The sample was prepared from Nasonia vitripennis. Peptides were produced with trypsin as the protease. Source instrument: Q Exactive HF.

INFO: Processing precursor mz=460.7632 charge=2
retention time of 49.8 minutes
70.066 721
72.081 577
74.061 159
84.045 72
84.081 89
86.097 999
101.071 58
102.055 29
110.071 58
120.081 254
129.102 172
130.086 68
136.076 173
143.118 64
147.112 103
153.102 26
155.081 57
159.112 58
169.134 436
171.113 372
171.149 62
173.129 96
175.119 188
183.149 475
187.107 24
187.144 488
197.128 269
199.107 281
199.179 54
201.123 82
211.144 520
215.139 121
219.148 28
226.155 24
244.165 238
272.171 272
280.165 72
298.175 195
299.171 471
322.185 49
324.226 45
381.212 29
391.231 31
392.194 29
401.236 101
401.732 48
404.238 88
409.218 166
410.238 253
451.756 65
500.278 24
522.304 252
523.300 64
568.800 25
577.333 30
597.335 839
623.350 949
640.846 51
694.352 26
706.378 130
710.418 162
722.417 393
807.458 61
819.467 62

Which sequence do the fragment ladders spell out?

Precursor at m/z 460.7632 and 2+, hence neutral mass 919.512 Da.

Start at 19.018 (water plus a proton) and follow the y series from the C-terminus:
y1 175.119: +156.101 = R
y2 322.185: +147.066 = F
y3 409.218: +87.033 = S
y4 522.304: +113.086 = L/I
y5 623.350: +101.046 = T
y6 722.417: +99.067 = V
y7 819.467: +97.050 = P
Intact peptide (MH+) less the final y ion: 101.05 = T

b ions read from the N-terminal end; the starting point is a proton (1.007):
b2 199.107: +198.100 = maybe P + T; order not shown
b3 298.175: +99.068 = V

Matched peptide: TPVTISFR. Calculated mass: 919.513 Da. Note that the steps do not separate L from I.

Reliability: very high, 99%
Fragment annotation: 70.07: imm(P), 72.08: imm(V), 74.06: a1, 86.10: imm(L/I), 120.08: imm(F), 169.13: PV-CO internal, 171.11: a2, 173.13: VT-CO internal, 175.12: y1, 187.14: TI-CO internal, 197.13: PV internal, 199.11: b2, 201.12: VT internal, 215.14: TI internal, 280.17: b3-H2O, 298.18: b3, 322.19: y2, 381.21: b4-H2O, 392.19: y3-NH3, 401.24: y7-H2O++, 409.22: y3, 410.24: y7++, 451.76: p-H2O++, 522.30: y4, 623.35: y5, 722.42: y6, 819.47: y7